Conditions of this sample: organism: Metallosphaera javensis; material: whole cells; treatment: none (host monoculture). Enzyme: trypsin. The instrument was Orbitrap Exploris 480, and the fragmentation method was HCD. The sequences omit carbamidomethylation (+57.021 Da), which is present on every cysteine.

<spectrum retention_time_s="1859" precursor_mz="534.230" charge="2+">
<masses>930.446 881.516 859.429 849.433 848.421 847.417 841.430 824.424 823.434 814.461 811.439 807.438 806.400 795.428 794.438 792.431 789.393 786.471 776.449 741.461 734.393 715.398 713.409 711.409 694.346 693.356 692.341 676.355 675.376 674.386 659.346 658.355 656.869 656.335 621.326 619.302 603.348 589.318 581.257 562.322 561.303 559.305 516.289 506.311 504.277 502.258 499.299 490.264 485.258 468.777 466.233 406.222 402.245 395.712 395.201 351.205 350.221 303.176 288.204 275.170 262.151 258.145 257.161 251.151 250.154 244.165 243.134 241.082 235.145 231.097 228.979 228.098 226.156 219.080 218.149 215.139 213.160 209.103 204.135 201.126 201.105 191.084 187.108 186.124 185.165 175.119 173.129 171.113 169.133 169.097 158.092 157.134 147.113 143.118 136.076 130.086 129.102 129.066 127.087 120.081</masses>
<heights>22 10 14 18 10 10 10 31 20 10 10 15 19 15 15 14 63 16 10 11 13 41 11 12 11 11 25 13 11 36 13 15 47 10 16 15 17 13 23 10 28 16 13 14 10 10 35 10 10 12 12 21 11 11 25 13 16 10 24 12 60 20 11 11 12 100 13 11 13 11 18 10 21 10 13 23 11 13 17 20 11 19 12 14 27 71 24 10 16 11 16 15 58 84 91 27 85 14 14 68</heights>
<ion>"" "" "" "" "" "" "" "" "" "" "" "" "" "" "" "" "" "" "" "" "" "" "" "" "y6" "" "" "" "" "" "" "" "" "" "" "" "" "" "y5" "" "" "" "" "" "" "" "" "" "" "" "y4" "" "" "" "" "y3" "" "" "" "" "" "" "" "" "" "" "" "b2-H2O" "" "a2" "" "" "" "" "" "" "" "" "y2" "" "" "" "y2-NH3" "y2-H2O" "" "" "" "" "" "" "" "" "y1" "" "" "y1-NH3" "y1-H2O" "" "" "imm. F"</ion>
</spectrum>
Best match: EEDLDDFGK [fairly confident]
PTMs: none | Theoretical neutral mass: 1066.4455 Da | Bond coverage: 6 of 8 | Observed mass: 1066.445 Da | Residues whose order the peaks leave open: E1-D3